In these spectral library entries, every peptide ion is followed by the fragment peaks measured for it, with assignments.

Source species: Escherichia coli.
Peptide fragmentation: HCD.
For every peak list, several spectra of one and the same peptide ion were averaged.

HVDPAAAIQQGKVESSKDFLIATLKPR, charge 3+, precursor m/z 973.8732
209.141;79 <a2> / 237.136;97 <b2> / 243.541;4 / 272.174;14 <y2> / 334.154;35 <b3-18> / 352.164;80 <b3> /
400.269;7 <y3> / 426.201;5 / 520.255;5 <b5> / 591.292;9 <b6> / 614.402;8 <y5> / 658.363;6 <b13^2+> /
662.330;10 <b7> / 685.441;16 <y6> / 722.885;4 <b14^2+> / 775.414;11 <b8> / 798.525;13 <y7> / 857.161;8 /
873.964;7 <b17^2+> / 895.170;10 <y25^3+> / 903.473;7 <b9> / 911.609;7 <y8> / 928.525;7 / 931.481;6 <b18^2+> /
941.959;10 / 945.051;6 <y17^2+> / 967.877;9 <p-18^3+> / 1005.517;4 / 1009.581;4 / 1031.531;6 <b10> /
1058.680;16 <y9> / 1061.556;6 <b20^2+> / 1064.600;6 <y19-17^2+> / 1073.612;8 / 1118.593;7 / 1129.656;8 <y20^2+> /
1165.178;11 <y21^2+> / 1173.706;16 <y10> / 1201.193;10 / 1236.710;6 / 1275.729;5 <y24-18^2+> / 1276.230;9 <y24-17^2+> /
1284.738;100 <y24^2+> / 1301.803;6 <y11> / 1333.247;6 <y25-18^2+> / 1333.744;12 <y25-17^2+> / 1342.255;93 <y25^2+> / 1388.833;7 <y12> /
1391.797;15 <y26^2+> / 1475.869;12 <y13> / 1604.909;14 <y14> / 1703.978;10 <y15> / 1889.104;6 <y17>
Confidence: 0.99

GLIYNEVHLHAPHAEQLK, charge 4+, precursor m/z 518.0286
143.118;100 <a2> / 147.113;26 <y1> / 155.081;6 / 157.061;17 / 157.134;21 / 159.076;13 /
159.091;6 / 169.097;6 / 171.113;38 <b2> / 175.119;29 / 183.149;12 / 185.092;5 /
185.128;11 / 185.165;7 / 187.108;6 / 197.128;8 / 199.072;6 / 199.180;7 /
201.123;7 / 211.144;9 / 215.139;18 / 217.137;9 / 228.134;28 / 233.093;7 /
237.135;5 / 244.093;24 / 244.165;5 / 249.160;25 / 260.197;8 <y2> / 276.166;9 /
277.155;6 / 278.114;13 / 284.197;5 <b3> / 288.203;9 / 313.224;12 / 363.201;9 <y6^2+> /
407.156;9 <YNE internal> / 411.728;14 <y7^2+> / 416.720;7 / 460.286;41 / 480.219;5 <NEVH internal> / 515.775;8 <y9^2+> /
541.619;11 <y14^3+> / 572.320;9 <y10^2+> / 588.339;14 <y5> / 595.972;19 <y15^3+> / 640.844;17 <y11^2+> / 683.328;5 /
690.380;14 <y12^2+> / 692.326;17 / 693.328;45 / 694.331;54 / 746.398;5 / 754.905;10 <y13^2+> /
764.375;7 / 791.453;34 / 811.924;22 <y14^2+> / 822.438;35 / 864.435;15 / 893.953;9 /
894.466;12 / 935.474;10 / 1030.544;17 <y9> / 1143.625;6 <y10>
Confidence: 0.99